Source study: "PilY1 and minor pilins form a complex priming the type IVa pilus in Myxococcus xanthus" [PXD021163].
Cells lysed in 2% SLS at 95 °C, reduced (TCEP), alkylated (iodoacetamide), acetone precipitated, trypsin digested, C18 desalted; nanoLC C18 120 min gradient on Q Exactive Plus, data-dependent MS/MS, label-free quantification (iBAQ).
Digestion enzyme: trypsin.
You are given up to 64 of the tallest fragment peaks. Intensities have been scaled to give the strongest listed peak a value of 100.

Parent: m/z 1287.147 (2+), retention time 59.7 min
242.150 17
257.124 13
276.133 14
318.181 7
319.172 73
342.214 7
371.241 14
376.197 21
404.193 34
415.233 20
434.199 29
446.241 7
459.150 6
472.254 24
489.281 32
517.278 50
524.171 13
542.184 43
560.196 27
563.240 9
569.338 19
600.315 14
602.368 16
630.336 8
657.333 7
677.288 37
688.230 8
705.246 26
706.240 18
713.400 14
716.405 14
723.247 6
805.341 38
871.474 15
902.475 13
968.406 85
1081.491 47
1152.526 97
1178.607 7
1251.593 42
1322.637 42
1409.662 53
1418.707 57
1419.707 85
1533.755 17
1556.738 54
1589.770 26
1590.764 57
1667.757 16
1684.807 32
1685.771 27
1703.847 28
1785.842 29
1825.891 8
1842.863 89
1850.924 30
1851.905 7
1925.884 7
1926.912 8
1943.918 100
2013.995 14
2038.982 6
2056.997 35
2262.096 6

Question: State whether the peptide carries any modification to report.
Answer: Negative.

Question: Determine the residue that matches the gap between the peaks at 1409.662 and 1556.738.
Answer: With a residue mass of 147.068, phenylalanine (F) matches the gap of 147.076.

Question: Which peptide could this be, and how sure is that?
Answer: IGAAGFLTGTQFSAVALYQNEDSGR, 90%

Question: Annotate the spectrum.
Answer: 242.150 [b(3)], 257.124 [int. GAAG], 276.133 [int. QF], 318.181 [int. GFL], 319.172 [y(3)], 434.199 [y(4)], 489.281 [a(6)], 517.278 [b(6)], 563.240 [y(5)], 677.288 [y(6)], 713.400 [b(8)-H2O], 805.341 [y(7)], 871.474 [b(10)-H2O], 968.406 [y(8)], 1081.491 [y(9)], 1152.526 [y(10)], 1251.593 [y(11)], 1322.637 [y(12)], 1409.662 [y(13)], 1556.738 [y(14)], 1667.757 [y(15)-NH3], 1684.807 [y(15)], 1785.842 [y(16)], 1842.863 [y(17)], 1925.884 [y(18)-H2O], 1943.918 [y(18)], 2038.982 [y(19)-H2O], 2056.997 [y(19)]

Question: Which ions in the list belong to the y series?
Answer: y3, y4, y5, y6, y7, y8, y9, y10, y11, y12, y13, y14, y15, y16, y17, y18 and y19.

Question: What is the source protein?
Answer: Phytase (MXAN_5326, Q1D1J7), residues 133 to 157.

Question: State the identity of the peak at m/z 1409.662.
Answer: The ion y(13) gives the peak at m/z 1409.662; it corresponds to the last 13 residues (SAVALYQNEDSGR), charge 1+.

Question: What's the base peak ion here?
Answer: Ion: y(18). m/z: 1943.918. Corresponds to the last 18 residues (TGTQFSAVALYQNEDSGR), charge 1+.